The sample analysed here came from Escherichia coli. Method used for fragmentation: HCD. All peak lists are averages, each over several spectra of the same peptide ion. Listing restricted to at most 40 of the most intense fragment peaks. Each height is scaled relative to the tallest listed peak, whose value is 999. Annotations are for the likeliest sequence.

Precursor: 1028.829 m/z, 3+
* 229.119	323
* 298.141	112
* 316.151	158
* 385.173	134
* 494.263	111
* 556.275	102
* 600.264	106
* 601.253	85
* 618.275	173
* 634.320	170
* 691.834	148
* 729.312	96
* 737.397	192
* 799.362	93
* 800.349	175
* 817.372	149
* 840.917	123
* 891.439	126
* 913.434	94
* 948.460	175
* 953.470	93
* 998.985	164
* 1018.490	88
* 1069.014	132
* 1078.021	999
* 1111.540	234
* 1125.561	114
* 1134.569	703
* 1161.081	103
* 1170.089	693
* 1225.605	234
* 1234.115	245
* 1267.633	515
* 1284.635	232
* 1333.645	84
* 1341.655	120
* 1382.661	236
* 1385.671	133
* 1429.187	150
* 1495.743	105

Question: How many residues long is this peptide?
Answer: 31 residues.

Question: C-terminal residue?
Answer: Residue: lysine (K).

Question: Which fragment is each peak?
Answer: 229.119 [b(2)] | 298.141 [b(3)-H2O] | 316.151 [b(3)] | 385.173 [b(4)-H2O] | 494.263 [y(4)] | 556.275 [y(10)^2+] | 600.264 [b(6)-H2O] | 601.253 [b(6)-NH3] | 618.275 [b(6)] | 634.320 [y(12)^2+] | 691.834 [y(13)^2+] | 729.312 [b(7)-NH3] | 737.397 [y(6)] | 799.362 [b(8)-H2O] | 800.349 [b(8)-NH3] | 817.372 [b(8)] | 840.917 [y(17)^2+] | 891.439 [y(18)^2+] | 913.434 [b(9)-NH3] | 948.460 [y(19)^2+] | 953.470 [y(8)] | 998.985 [y(20)^2+] | 1018.490 [y(21)-H2O^2+] | 1069.014 [y(22)-H2O^2+] | 1078.021 [y(22)^2+] | 1111.540 [y(10)] | 1125.561 [y(23)-H2O^2+] | 1134.569 [y(23)^2+] | 1161.081 [y(24)-H2O^2+] | 1170.089 [y(24)^2+] | 1225.605 [y(25)-NH3^2+] | 1234.115 [y(25)^2+] | 1267.633 [y(12)] | 1284.635 [y(26)^2+] | 1341.655 [y(27)^2+] | 1382.661 [y(13)] | 1495.743 [y(14)]

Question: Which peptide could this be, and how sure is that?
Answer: DLSSNTQALTGTNTGGAIDGVSATDRSPYSK
How sure: confident, 99%

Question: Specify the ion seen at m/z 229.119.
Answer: m/z 229.119, ion b(2), the first 2 residues (DL), charge 1+.